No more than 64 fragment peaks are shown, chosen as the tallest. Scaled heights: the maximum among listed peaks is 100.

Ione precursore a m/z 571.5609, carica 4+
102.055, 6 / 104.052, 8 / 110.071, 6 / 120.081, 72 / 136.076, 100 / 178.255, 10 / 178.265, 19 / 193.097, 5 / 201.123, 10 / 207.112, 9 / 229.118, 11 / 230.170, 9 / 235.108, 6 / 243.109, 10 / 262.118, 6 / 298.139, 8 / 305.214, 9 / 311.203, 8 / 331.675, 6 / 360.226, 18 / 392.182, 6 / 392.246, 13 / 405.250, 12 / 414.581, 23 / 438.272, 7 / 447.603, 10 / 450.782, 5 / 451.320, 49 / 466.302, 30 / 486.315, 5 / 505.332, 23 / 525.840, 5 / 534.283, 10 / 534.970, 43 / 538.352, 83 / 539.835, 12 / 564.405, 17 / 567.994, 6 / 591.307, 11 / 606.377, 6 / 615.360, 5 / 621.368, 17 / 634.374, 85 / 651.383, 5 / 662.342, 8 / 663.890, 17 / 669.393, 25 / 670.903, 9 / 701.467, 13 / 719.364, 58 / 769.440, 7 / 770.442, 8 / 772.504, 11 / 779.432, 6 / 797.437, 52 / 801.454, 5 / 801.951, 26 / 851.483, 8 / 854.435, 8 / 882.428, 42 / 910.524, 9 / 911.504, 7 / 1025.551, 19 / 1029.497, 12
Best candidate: [+304.2071]-SLEYLDLSFNQMSK[+304.2071] [high]
Modifications: a TMTpro tag on the N-terminus and a TMTpro tag on K14
Monoisotopic mass: 2282.2114 Da
Matched intensity: 54%
Backbone bonds with an ion: 9 of 13
Protein: Lumican (Lum, P51885)
Location: 185-198
Order not shown by the fragments: L7-Q11
Ions assigned: 136.076 = Imm-Y, 634.374 = b3, 538.352 = y2, 120.081 = Imm-F, 797.437 = b4, 451.320 = y1, 669.393 = y3, 505.332 = b2, 1025.551 = b6, 392.246 = b1, 229.118 = int. LD, 201.123 = int. LS, 243.109 = int. NQ, 305.214 = whole tag, 207.112 = int. SF-CO, 910.524 = b5, 104.052 = Imm-M, 769.440 = a4, 392.182 = int. YLD, 102.055 = Imm-E, 606.377 = a3, 262.118 = int. FN, 779.432 = b4-H2O, 235.108 = int. SF, 651.383 = y3-H2O

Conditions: The specimen is from Mus musculus. Experimental condition: material: heart. Peptides were produced with trypsin as the protease. Run on Orbitrap Fusion Lumos, fragmented with HCD.